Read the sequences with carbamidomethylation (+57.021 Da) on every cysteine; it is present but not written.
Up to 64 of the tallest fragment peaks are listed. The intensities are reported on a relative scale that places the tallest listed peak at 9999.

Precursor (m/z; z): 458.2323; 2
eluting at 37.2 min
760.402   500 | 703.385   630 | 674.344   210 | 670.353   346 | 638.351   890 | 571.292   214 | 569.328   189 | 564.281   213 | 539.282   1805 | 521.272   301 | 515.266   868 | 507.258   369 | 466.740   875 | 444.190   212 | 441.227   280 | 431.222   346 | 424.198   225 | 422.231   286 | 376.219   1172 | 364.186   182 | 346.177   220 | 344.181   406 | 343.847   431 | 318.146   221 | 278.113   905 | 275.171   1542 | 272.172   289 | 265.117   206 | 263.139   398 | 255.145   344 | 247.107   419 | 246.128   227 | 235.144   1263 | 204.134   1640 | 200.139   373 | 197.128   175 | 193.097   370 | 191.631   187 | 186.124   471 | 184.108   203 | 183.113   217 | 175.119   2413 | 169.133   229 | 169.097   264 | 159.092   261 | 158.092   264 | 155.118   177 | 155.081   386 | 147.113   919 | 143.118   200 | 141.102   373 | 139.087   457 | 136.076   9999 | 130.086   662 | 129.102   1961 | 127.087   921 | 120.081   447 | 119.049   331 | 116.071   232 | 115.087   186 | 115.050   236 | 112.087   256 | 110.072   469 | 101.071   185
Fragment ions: 136.076 -> Y immonium; 129.102 -> y1-H2O; 539.282 -> y5; 204.134 -> y2; 275.171 -> y3; 235.144 -> internal YV-CO; 376.219 -> y4; 147.113 -> y1; 278.113 -> b3; 638.351 -> y6; 130.086 -> y1-NH3; 186.124 -> y2-H2O; 247.107 -> internal YT-H2O; 263.139 -> internal YV; 521.272 -> y5-H2O; 115.050 -> b2; 346.177 -> internal VYT-H2O; 265.117 -> internal YT; 364.186 -> internal VYT
Top hit: GGYVYTAGK
Chance of being right: 0.99
Close rivals: none in contention
Mods: none
Molecular formula: C42H62N10O13
Monoisotopic mass: 914.4498 Da
Intensity explained: 59%
Backbone bonds with an ion: 7 of 8
Protein: Lactotransferrin (LTF, P02788)
Organism: Homo sapiens
Cleavage: one end was not made by the enzyme
Stretches of unproven order: none

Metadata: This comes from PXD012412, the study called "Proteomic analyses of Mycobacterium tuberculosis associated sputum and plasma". Organisms in this study: Mycobacterium tuberculosis and Homo sapiens. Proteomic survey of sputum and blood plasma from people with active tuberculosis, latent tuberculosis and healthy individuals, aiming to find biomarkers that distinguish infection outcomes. Experimental condition: extract: FASP tryptic digest. Protease for the digest: trypsin. How were the spectra acquired? On Q Exactive, using HCD.